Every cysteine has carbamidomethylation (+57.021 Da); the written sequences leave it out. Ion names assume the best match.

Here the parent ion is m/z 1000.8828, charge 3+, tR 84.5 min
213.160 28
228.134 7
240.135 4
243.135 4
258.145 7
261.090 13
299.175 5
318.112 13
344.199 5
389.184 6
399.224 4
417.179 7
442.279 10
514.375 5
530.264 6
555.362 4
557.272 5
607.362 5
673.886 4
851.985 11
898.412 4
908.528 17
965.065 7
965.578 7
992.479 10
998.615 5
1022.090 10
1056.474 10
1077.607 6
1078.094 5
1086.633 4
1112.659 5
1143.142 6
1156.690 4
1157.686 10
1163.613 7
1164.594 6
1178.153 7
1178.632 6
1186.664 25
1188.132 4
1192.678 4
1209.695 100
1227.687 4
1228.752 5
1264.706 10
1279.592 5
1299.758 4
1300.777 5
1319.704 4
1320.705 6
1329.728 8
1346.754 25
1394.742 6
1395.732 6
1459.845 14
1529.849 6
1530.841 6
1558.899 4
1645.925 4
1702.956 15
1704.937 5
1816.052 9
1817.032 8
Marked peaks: 213.160: b2, 228.134: NI internal, 243.135: EL internal, 261.090: ME internal, 318.112: MEG internal, 344.199: b3, 417.179: VMEG internal, 514.375: y4, 530.264: b5, 673.886: y12++, 851.985: y16++, 908.528: y17++, 965.065: y18++, 998.615: y9, 1022.090: y19++, 1077.607: y20-NH3++, 1112.659: y10, 1143.142: y21++, 1178.153: y22-NH3++, 1186.664: y22++, 1192.678: y11-NH3, 1209.695: y11, 1227.687: y23-NH3++, 1264.706: y24++, 1320.705: y25-NH3++, 1329.728: y12-NH3, 1346.754: y12, 1394.742: y26++, 1459.845: y13, 1558.899: y14, 1645.925: y15, 1702.956: y16, 1816.052: y17
Interpretation: IVMEGVSNQNILGSVLHPNGNIAELLLR [almost certain]
Modifications: none
Calculated monoisotopic mass: 2999.6226 Da
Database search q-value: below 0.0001
Protein: Staphylococcal nuclease domain-containing protein 1 (DPMN_051193, A0A9D4CJC2)
Protein positions: 259-286
Organism: Dreissena polymorpha
Probable second peptide in the scan: SVAIVTEAAGGGAFLVLPLGR [z=2] - 258.145: b3, 442.279: y4, 555.362: y5, 1156.690: y12

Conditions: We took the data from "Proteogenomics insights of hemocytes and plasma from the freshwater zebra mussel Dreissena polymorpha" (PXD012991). The origin of the sample is Dreissena polymorpha. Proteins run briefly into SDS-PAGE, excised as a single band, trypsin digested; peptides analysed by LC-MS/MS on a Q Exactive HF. Peptides were generated by digestion with trypsin.